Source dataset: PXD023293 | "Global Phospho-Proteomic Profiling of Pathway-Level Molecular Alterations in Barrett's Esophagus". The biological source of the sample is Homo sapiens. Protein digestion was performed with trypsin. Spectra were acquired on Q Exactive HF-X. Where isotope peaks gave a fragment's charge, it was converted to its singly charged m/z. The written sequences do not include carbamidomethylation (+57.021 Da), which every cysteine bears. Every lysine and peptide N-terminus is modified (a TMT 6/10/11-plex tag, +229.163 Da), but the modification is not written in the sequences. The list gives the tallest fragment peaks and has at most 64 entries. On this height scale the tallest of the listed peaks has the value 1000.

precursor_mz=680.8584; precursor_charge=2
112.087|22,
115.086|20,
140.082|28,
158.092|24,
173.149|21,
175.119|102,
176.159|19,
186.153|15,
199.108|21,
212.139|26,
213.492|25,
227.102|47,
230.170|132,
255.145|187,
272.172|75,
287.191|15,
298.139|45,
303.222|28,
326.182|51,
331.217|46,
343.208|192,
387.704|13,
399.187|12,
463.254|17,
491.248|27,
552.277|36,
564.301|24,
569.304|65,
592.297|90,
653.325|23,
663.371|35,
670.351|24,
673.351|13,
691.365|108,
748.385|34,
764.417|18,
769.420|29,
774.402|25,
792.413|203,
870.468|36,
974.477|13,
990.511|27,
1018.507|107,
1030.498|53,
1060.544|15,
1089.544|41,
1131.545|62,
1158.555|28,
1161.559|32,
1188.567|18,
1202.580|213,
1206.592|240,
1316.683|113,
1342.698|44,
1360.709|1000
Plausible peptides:
  TCTVTPEAPR (prob. 99%)
Molecular formula: C54[13C]4H98N15[15N]O19S
Calculated mass: 1359.7019 Da
Explained intensity: 75%
Backbone bonds with an ion: 8 of 9
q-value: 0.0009
Taxon: Homo sapiens
Neutral mass: 1359.702 Da
Order not fixed by the main ion series: P6-E7
Ions assigned: 112.087: immonium R-NH3 | 158.092: y1-NH3 | 175.119: y1 | 199.108: TP internal | 227.102: PE internal | 230.170: tag ion | 255.145: y2-NH3 | 272.172: y2 | 298.139: PEA internal | 303.222: a1 | 326.182: y3-NH3 | 331.217: b1 | 343.208: y3 | 399.187: TPEA internal | 463.254: a2 | 491.248: b2 | 552.277: y5-NH3 | 564.301: a3 | 569.304: y5 | 592.297: b3 | 653.325: y6-NH3 | 663.371: a4 | 670.351: y6 | 673.351: b4-H2O | 691.365: b4 | 764.417: a5 | 769.420: y7 | 774.402: b5-H2O | 792.413: b5 | 870.468: y8 | 990.511: a7 | 1018.507: b7 | 1030.498: y9 | 1089.544: b8 | 1360.709: precursor